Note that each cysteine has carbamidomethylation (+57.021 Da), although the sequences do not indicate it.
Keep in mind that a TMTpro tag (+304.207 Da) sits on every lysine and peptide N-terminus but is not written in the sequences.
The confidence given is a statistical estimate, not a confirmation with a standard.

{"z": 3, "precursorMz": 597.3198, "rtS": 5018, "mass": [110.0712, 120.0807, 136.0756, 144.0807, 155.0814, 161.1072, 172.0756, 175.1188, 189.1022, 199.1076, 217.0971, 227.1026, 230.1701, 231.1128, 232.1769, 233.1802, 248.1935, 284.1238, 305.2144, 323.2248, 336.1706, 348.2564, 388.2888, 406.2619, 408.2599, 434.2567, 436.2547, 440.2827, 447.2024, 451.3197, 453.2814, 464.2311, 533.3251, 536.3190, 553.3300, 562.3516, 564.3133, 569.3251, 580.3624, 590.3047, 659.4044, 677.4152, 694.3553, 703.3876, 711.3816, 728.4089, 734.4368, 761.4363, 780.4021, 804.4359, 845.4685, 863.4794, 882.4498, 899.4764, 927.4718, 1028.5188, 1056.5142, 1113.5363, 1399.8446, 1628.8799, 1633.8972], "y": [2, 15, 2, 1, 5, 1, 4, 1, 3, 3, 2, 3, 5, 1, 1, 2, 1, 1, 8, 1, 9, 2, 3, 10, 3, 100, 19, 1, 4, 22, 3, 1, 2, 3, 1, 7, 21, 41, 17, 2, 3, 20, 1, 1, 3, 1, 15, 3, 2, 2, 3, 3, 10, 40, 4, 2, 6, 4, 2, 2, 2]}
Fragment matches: y1 +K = 451.3197, y2 +E = 580.3624, y3 +P = 677.4152, y4 +G = 734.4368, y5 +E = 863.4794, b1 +M = 436.2547, b2 +Q = 564.3133, b3 +F = 711.3816, b4 +S(-h2o) = 780.4021, b5 +F = 927.4718, b6 +E = 1056.5142, b7 +G = 1113.5363, y2-18 = 562.3516, y3-18 = 659.4044, y5-18 = 845.4685, b3-17 = 694.3553, a1 = 408.2599, a2 = 536.3190, a5 = 899.4764, a6 = 1028.5188, EGP internal = 284.1238, imm. F = 120.0807, cleaved tag = 305.2144
Assignment: MQFS(-h2o)FEGPEK 90%
Modifications: dehydration on S4
Formula: C70[13C]14H126N14[15N]4O22S
Share of listed intensity explained: 48%
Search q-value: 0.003
Protein match: IQ motif and SEC7 domain-containing protein 1 (Iqsec1, A0A0G2JUG7)
Species: Rattus norvegicus
Residues the ladder does not order: none

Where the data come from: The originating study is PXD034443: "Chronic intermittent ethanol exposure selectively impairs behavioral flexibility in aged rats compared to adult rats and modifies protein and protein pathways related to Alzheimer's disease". The biological material was derived from Rattus norvegicus. Sample details: material: hippocampus; time: young adult (8 weeks old at start); tmt mix: ethanol gavage and water gavage rats; fraction: 22. Enzymatic digestion was performed using trypsin. Which instrument? Q Exactive HF.